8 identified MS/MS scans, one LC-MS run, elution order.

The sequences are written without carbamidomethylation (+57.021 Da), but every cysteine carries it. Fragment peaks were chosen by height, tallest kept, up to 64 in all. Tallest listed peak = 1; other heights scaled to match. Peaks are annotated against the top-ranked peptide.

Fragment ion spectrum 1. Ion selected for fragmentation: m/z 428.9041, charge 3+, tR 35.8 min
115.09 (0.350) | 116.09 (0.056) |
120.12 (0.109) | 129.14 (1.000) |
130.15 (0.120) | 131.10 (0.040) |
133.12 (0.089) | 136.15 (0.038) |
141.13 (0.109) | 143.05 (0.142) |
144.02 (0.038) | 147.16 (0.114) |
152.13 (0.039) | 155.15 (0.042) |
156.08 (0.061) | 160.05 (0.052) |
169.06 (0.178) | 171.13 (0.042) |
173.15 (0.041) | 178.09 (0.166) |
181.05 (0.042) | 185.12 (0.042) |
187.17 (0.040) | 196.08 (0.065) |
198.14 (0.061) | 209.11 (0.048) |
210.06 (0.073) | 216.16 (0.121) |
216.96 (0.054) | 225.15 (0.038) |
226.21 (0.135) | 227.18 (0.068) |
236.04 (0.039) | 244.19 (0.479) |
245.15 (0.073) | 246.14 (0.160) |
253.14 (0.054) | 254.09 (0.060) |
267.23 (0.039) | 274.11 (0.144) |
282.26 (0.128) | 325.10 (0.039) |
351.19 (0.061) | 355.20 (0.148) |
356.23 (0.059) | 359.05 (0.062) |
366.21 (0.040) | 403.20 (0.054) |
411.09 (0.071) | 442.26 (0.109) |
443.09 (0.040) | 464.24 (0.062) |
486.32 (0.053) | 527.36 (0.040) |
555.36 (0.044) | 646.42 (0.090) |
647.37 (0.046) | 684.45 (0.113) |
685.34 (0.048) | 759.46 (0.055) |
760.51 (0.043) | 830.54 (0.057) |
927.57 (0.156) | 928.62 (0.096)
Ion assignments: 115.09 = a2; 129.14 = y1-H2O; 143.05 = b2; 147.16 = y1; 187.17 = y3++; 226.21 = y2-H2O; 244.19 = y2; 355.20 = y3-H2O; 464.24 = y8++; 486.32 = y4; 646.42 = y5; 647.37 = y5 iso1; 759.46 = y6; 830.54 = y7; 927.57 = y8; 928.62 = y8 iso1
First choice: AASKPALCLEPK [99%]
Precursor mass error: -0.2 ppm

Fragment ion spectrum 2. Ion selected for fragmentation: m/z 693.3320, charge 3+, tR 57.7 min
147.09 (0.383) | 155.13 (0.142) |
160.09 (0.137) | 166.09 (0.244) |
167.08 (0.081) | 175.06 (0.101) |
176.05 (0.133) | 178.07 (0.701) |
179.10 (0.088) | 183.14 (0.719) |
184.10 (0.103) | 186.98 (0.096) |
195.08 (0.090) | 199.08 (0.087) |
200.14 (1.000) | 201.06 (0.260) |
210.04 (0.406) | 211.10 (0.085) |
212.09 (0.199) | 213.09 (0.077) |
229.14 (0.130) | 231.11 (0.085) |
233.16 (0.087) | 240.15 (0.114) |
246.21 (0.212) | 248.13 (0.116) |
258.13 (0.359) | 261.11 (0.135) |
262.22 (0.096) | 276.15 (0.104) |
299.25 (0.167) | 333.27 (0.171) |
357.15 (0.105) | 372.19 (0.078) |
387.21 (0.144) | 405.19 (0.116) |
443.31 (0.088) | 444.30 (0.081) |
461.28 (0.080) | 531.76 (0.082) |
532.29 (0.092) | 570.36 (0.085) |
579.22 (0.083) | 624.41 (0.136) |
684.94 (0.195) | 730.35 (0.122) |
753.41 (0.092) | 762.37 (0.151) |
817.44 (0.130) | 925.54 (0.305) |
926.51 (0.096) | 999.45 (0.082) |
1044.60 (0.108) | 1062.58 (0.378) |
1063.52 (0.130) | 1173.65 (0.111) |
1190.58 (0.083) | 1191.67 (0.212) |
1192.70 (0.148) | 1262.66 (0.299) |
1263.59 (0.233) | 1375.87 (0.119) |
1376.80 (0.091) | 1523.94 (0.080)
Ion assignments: 147.09 = y1; 183.14 = b2-NH3; 200.14 = b2; 246.21 = y2; 299.25 = b3; 333.27 = y3; 443.31 = y4-H2O; 461.28 = y4; 531.76 = y9++; 624.41 = y5; 753.41 = y6; 925.54 = y8; 926.51 = y8 iso1; 1062.58 = y9; 1063.52 = y9 iso1; 1191.67 = y10; 1192.70 = y10 iso1; 1262.66 = y11; 1263.59 = y11 iso1
First choice: AQVEQFLAEHGDEYQSVK [99%]
Precursor mass error: -0.5 ppm

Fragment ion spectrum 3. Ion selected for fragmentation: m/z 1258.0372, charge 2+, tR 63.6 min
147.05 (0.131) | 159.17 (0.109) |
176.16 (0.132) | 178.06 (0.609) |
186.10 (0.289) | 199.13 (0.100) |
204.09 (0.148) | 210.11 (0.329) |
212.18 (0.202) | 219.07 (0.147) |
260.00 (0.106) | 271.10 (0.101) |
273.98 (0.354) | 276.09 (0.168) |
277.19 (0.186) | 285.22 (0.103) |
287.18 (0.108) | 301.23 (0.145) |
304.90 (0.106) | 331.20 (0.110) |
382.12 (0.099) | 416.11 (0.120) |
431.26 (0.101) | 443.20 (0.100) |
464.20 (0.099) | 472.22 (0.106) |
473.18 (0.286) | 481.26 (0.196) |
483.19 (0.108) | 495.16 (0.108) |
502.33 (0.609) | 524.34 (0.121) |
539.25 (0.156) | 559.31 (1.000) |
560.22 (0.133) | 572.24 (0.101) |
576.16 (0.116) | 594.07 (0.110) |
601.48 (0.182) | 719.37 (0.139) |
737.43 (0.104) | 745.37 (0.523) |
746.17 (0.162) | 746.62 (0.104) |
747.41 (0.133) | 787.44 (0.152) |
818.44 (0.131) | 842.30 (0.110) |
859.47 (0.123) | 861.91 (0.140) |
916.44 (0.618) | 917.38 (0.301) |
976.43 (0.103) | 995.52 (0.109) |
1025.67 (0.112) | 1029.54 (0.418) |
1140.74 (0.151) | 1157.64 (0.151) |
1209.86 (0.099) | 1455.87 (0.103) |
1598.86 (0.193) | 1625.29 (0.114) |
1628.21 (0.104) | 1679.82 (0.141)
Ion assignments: 147.05 = y1; 159.17 = immonium W; 276.09 = y2; 277.19 = b2; 502.33 = y4; 559.31 = y5; 560.22 = y5 iso1; 719.37 = b7-H2O; 737.43 = b7; 745.37 = y6; 746.17 = y6 iso1; 818.44 = b8-H2O; 859.47 = y7; 916.44 = y8; 917.38 = y8 iso1; 1029.54 = y9; 1157.64 = y10; 1679.82 = y14
First choice: FEGSGCVVCNTM[+15.9949]QLGNWGPEEK [99%]
Precursor mass error: -0.6 ppm

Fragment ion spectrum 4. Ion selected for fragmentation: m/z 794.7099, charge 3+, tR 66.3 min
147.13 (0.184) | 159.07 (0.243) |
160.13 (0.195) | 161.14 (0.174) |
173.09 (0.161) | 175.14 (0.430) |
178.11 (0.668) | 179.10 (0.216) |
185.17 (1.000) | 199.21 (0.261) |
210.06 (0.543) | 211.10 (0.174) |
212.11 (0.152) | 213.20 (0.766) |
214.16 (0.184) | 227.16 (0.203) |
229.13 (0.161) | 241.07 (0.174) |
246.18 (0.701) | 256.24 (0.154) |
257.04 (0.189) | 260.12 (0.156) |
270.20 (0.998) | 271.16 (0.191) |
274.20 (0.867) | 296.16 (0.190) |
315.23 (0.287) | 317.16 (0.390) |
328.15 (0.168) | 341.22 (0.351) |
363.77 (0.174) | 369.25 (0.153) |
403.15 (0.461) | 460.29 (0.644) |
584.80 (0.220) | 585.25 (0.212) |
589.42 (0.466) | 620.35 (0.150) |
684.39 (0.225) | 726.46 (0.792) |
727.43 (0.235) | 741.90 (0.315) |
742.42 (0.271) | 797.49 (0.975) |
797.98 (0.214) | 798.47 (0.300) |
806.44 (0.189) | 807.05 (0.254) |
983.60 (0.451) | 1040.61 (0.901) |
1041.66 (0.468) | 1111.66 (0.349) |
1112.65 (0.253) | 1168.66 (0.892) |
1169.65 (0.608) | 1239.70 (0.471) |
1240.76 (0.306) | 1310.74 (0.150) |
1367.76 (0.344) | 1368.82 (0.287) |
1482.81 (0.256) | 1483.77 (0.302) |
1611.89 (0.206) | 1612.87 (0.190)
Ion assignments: 159.07 = immonium W; 175.14 = y1; 185.17 = a2; 213.20 = b2; 256.24 = y2-H2O; 270.20 = b3; 274.20 = y2; 363.77 = y6++; 369.25 = b4; 403.15 = y3; 460.29 = y4; 584.80 = y11++; 589.42 = y5; 620.35 = y12++; 684.39 = y14++; 726.46 = y6; 727.43 = y6 iso1; 741.90 = y15++; 797.49 = y7; 806.44 = y16++; 983.60 = y8; 1040.61 = y9; 1041.66 = y9 iso1; 1111.66 = y10; 1112.65 = y10 iso1; 1168.66 = y11; 1169.65 = y11 iso1; 1239.70 = y12; 1240.76 = y12 iso1; 1310.74 = y13; 1367.76 = y14; 1368.82 = y14 iso1; 1482.81 = y15; 1611.89 = y16; 1612.87 = y16 iso1
First choice: VLGVCLEEDGAAGAGWAHEGEVR [99%]
Precursor mass error: +0.4 ppm

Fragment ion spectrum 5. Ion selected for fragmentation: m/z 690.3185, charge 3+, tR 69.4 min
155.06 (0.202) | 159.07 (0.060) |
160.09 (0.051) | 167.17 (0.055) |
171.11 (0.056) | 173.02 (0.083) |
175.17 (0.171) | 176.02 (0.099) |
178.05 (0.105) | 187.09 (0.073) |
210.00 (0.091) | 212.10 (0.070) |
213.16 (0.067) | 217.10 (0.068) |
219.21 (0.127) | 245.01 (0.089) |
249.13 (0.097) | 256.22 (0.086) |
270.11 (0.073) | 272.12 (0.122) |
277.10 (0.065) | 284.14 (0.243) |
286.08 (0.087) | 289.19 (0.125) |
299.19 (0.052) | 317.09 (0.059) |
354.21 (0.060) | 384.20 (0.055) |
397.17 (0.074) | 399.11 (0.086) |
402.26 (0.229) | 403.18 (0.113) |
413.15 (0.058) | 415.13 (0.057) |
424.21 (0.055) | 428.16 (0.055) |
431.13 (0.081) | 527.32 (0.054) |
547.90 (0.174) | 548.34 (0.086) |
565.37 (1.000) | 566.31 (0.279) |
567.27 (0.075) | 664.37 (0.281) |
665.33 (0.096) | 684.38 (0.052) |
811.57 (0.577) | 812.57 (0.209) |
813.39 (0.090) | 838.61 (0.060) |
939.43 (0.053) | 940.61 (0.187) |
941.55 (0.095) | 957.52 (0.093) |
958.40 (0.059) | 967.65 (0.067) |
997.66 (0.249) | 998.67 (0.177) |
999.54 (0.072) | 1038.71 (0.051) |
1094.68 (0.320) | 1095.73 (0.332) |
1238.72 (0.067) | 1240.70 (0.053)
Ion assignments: 155.06 = b2-H2O; 173.02 = b2; 175.17 = y1; 272.12 = y2-NH3; 286.08 = b3; 289.19 = y2; 384.20 = y3-H2O; 397.17 = b4-H2O; 402.26 = y3; 415.13 = b4; 547.90 = y9++; 565.37 = y4; 566.31 = y4 iso1; 664.37 = y5; 665.33 = y5 iso1; 811.57 = y6; 812.57 = y6 iso1; 940.61 = y7; 941.55 = y7 iso1; 957.52 = b10-H2O; 958.40 = b10-H2O iso1; 997.66 = y8; 998.67 = y8 iso1; 1094.68 = y9; 1238.72 = y11
First choice: DGLEGTEEGSPGEFVYLNR [99%]
Precursor mass error: -2.3 ppm

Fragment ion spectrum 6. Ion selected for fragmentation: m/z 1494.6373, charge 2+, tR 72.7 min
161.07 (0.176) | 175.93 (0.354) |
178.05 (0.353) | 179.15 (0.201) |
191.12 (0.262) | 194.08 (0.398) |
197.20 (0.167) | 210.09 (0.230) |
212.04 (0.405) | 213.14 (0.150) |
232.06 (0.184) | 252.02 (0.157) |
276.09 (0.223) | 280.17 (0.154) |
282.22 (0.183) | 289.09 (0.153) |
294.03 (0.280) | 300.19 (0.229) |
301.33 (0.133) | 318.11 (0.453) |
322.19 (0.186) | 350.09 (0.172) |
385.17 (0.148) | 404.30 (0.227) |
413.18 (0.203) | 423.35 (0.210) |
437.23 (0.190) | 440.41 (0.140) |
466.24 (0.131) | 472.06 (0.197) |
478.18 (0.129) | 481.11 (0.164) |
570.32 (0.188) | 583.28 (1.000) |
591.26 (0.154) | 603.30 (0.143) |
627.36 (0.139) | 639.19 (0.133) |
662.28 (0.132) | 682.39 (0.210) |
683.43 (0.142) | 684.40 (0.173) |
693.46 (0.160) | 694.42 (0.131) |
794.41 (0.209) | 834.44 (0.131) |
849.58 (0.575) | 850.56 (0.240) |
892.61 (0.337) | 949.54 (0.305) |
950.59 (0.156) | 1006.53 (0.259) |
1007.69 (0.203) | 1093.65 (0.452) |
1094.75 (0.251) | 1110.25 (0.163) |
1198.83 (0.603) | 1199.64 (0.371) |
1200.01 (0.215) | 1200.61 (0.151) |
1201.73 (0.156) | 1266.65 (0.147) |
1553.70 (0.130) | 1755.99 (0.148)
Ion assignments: 161.07 = a2; 276.09 = y2; 300.19 = b3-H2O; 318.11 = b3; 413.18 = b4-H2O; 423.35 = y3; 583.28 = y4; 591.26 = b5; 662.28 = b6; 682.39 = y5; 834.44 = b8; 892.61 = y7; 949.54 = y8; 950.59 = y8 iso1; 1006.53 = y9; 1007.69 = y9 iso1; 1093.65 = y10; 1094.75 = y10 iso1; 1553.70 = y14; 1755.99 = y16
First choice: STELCAGDLAGGTDSCQGDSGGPLVCFEK [99%]
Precursor mass error: +0.6 ppm

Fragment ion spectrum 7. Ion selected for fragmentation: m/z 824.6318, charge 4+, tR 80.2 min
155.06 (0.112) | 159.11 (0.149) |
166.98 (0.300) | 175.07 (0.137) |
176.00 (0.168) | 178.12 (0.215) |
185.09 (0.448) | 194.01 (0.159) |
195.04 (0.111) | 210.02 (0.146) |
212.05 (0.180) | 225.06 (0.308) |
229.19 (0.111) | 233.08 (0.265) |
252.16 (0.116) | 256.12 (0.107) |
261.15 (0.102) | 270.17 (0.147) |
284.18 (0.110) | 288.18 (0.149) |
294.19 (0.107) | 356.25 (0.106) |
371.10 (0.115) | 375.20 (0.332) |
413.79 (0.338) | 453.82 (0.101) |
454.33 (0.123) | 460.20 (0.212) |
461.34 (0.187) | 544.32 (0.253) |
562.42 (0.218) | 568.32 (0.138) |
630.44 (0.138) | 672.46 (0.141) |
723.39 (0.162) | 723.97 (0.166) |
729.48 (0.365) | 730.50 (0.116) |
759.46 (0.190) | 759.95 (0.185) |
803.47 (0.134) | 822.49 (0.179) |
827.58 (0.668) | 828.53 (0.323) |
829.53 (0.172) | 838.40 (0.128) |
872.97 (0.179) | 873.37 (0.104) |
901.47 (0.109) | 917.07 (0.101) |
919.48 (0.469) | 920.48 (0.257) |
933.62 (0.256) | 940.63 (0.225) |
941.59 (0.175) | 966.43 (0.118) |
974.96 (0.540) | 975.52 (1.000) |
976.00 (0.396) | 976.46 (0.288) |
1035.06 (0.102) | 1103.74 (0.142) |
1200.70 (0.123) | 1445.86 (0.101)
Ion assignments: 159.11 = immonium W; 175.07 = y1; 270.17 = b3-H2O or y2-H2O; 288.18 = y2 or b3; 413.79 = y8++; 544.32 = y5; 672.46 = y6; 729.48 = y7; 730.50 = y7 iso1; 759.46 = b13++ or a7; 838.40 = b15++; 872.97 = b16-H2O++; 940.63 = y9; 974.96 = b18++; 1103.74 = y10; 1200.70 = y11
First choice: [+42.0106]-SSATDPWHLDHLDSASADFPYNPGQGQAIR [90%]
Precursor mass error: +0.4 ppm

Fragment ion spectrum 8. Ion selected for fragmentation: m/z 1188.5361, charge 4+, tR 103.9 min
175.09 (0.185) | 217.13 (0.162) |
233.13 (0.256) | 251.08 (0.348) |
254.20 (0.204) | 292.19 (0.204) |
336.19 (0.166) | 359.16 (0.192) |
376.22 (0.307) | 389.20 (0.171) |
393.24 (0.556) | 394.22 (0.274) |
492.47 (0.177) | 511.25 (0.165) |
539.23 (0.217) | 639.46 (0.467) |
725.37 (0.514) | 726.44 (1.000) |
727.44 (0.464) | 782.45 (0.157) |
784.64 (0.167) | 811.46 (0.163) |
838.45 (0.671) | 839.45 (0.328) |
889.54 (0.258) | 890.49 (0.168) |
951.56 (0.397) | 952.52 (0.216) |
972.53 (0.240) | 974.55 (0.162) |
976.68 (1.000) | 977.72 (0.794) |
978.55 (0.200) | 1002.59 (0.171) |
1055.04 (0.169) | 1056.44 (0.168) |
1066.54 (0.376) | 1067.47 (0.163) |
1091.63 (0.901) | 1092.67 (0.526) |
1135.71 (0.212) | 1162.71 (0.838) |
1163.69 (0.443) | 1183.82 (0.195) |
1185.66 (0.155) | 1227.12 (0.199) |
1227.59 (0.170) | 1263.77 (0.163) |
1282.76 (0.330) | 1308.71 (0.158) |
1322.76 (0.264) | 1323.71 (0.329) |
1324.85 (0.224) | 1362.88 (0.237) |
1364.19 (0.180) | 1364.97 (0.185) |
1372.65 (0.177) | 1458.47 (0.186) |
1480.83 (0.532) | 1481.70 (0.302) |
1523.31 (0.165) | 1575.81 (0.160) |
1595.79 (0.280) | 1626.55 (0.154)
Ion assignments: 175.09 = y1; 393.24 = y3; 492.47 = y4; 511.25 = a5; 539.23 = b5; 639.46 = y5; 725.37 = b6; 726.44 = y6; 727.44 = y6 iso1; 838.45 = b7; 839.45 = b7 iso1; 889.54 = y7; 890.49 = y7 iso1; 951.56 = b8; 952.52 = b8 iso1; 976.68 = y8; 977.72 = y8 iso1; 1066.54 = b9; 1067.47 = b9 iso1; 1091.63 = y9; 1092.67 = y9 iso1; 1162.71 = y10; 1163.69 = y10 iso1; 1282.76 = b11; 1322.76 = y11; 1480.83 = y13; 1481.70 = y13 iso1; 1595.79 = y14
First choice: GNDDHWIIDTDYETYAVQYSCRLLNLDGTCADSYSFVFAR [90%]
Precursor mass error: +2.9 ppm

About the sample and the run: Protease used: trypsin. Acquired with HCD fragmentation. Fragment masses are of low resolution, good to about 0.5 m/z.